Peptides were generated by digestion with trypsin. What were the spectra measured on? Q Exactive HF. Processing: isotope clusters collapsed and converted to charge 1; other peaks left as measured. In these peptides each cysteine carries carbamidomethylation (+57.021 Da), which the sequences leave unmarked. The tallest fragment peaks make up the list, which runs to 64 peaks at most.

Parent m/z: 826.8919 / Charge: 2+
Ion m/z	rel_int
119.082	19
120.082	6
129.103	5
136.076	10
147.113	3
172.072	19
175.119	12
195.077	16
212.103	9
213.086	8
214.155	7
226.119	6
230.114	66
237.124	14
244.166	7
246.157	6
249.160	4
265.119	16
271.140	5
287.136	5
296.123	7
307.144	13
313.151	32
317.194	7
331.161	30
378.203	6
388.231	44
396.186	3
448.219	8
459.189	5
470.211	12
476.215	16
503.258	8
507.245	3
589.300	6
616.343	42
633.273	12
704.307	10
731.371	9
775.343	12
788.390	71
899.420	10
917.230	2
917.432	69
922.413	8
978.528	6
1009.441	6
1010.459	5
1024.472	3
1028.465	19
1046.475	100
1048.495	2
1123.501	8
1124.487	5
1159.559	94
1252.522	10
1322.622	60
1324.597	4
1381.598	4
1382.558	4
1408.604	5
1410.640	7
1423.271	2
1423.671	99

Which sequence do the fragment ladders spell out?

The precursor's neutral mass is 1651.769 Da, given m/z 826.8919 and charge 2+.

y series (read from the C-terminus; start 19.018, water plus a proton):
y1 175.119: +156.101 = R
y2 246.157: +71.038 = A
y3 317.194: +71.037 = A
y4 388.231: +71.037 = A
y5 503.258: +115.027 = D
y6 616.343: +113.085 = L/I
y7 731.371: +115.028 = D
y8 788.390: +57.019 = G
y9 917.432: +129.042 = E
y10 1046.475: +129.043 = E
y11 1159.559: +113.084 = L/I
y12 1322.622: +163.063 = Y
y13 1423.671: +101.049 = T
What is left from the last y ion to MH+: 229.11 = a gap (could be Q + T, in either order)

We read the b series from the N-terminus, starting from a proton (1.007):
b2 230.114: +229.107 = a gap (could be Q + T, in either order)
b3 331.161: +101.047 = T
b ion 922.413: +591.252 = an unassigned stretch

From these steps alone: {229.107}TYLEEGDLDAAAR. I and L are not distinguished.

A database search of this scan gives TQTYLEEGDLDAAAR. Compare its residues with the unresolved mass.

The gap of 229.107 is TQ, calculated 229.106.
Calculated mass 1651.769 Da; observed 1651.769 Da.

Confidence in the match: 99%
Fragment assignments: 136.08 immonium Y | 175.12 y(1) | 212.10 b(2)-18 | 213.09 b(2)-17 | 230.11 b(2) | 237.12 internal TY-28 | 246.16 y(2) | 265.12 internal TY | 313.15 b(3)-18 | 317.19 y(3) | 331.16 b(3) | 378.20 internal TYL | 388.23 y(4) | 476.22 b(4)-18 | 503.26 y(5) | 507.25 internal TYLE | 589.30 b(5)-18 | 616.34 y(6) | 731.37 y(7) | 788.39 y(8) | 899.42 y(9)-18 | 917.43 y(9) | 922.41 b(8) | 1028.47 y(10)-18 | 1046.48 y(10) | 1159.56 y(11) | 1322.62 y(12) | 1423.67 y(13)